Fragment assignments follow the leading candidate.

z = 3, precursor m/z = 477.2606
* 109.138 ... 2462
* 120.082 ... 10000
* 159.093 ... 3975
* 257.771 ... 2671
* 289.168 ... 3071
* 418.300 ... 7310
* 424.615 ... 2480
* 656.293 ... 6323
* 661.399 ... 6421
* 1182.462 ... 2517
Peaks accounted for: 656.293 y5 | 418.300 b1 | 661.399 b3 | 120.082 Imm-F | 159.093 Imm-W
Match: [TMTpro]-LWGLFC[Carbamidomethyl]SSR (prob. 0.90)
Mass error: +6.4 ppm
Explained intensity: 72%
Species: Mus musculus

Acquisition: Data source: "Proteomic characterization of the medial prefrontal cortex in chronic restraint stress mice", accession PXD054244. The origin of the sample is Mus musculus. The sample: material: medial prefrontal cortex. Enzyme used for proteolysis: trypsin. The instrument was Orbitrap Fusion Lumos.